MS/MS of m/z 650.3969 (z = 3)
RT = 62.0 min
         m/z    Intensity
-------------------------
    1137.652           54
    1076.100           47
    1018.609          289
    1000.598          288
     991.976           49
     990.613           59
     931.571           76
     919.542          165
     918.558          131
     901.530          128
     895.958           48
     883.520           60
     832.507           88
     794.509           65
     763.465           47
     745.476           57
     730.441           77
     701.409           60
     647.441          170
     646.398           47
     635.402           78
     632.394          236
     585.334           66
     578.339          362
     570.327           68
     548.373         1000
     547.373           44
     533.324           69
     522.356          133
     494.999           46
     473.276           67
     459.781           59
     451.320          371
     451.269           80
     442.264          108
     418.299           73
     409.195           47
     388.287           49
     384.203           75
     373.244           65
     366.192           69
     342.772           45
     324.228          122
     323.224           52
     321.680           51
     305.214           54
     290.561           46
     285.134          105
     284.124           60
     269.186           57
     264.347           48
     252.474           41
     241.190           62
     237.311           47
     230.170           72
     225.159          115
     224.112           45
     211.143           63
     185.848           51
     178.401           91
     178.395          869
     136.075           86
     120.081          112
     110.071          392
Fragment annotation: 451.320 (y(1) +K(tmtpro)); 548.373 (y(2) +P); 647.441 (y(3) +V); 324.228 (y(3)^2+); 794.509 (y(4) +F); 931.571 (y(5) +H); 418.299 (b(1) +(tmtpro)-L); 533.324 (b(2) +D); 632.394 (b(3) +V); 745.476 (b(4) +L); 832.507 (b(5) +S); 919.542 (b(6) +S); 1018.609 (b(7) +V); 578.339 (b(8)^2+ +H); 701.409 (b(10)^2+ +FV); 901.530 (b(6)-18); 1000.598 (b(7)-18); 1137.652 (b(8)-18); 990.613 (a(7)); 285.134 (internal-HF); 384.203 (internal-VHF); 110.071 (Imm-H); 120.081 (Imm-F); 305.214 (tag ion)
Sequence: (tmtpro)-LDVLSSVHFVPK(tmtpro) [very high, 99%]
PTMs: a TMTpro tag on the N-terminus and a TMTpro tag on K12
Calculated monoisotopic mass: 1948.1643 Da
Bond coverage: 11 of 11
Protein: U3 small nucleolar RNA-associated protein MPP10 (MPP10, P47083)
Residues: 448-459

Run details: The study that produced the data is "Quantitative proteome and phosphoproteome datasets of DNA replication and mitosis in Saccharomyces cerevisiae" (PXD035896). The analysed material came from Saccharomyces cerevisiae. Recorded for this sample: strain: W303; material: cells; genotype: wild type; medium: YEPD (yeast extract, peptone, glucose); method: TMT isobaric labelling. Digestion enzyme: trypsin. Fragmentation | HCD.